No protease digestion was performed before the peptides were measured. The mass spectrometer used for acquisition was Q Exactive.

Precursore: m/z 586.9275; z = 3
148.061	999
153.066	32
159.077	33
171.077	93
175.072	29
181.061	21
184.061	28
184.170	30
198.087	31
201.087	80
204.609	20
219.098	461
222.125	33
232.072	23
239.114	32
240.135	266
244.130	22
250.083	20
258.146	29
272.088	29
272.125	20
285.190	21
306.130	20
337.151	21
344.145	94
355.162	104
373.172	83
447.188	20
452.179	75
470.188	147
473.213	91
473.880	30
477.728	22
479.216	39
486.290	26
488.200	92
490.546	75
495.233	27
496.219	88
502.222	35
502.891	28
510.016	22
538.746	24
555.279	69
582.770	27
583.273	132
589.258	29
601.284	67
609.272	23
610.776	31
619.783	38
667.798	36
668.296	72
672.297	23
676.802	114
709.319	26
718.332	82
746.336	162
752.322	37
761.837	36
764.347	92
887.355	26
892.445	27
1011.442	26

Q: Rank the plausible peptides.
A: EKDDLYKDSSGNTSAE
Confidence: high
Not ruled out: nothing close

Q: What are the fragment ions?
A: 148.061 -> y1; 159.077 -> int. SA; 175.072 -> int. SS; 201.087 -> y2-H2O; 219.098 -> y2; 240.135 -> b2-H2O; 244.130 -> int. KD; 258.146 -> b2; 306.130 -> y3; 344.145 -> int. DDL; 355.162 -> b3-H2O; 373.172 -> b3; 470.188 -> b4-H2O; 488.200 -> b4; 495.233 -> b8-H2O^2; 538.746 -> b9-H2O^2; 583.273 -> b5-H2O; 601.284 -> b5; 610.776 -> b11-H2O^2; 619.783 -> b11^2; 667.798 -> b12-H2O^2; 668.296 -> b12-NH3^2; 676.802 -> b12^2; 746.336 -> b6-H2O; 761.837 -> b14-H2O^2; 764.347 -> b6; 892.445 -> b7

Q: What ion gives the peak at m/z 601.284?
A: m/z 601.284 is b5: the first 5 residues (EKDDL), charge 1+.

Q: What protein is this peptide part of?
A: Trans-Golgi network integral membrane protein 1 (Tgoln1, Q62313, Mus musculus), residues 282 to 297 (not unique: other genes encoding it, 1).

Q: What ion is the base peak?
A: You are looking at y1 at m/z 148.061, which corresponds to the last residue (E), charge 1+.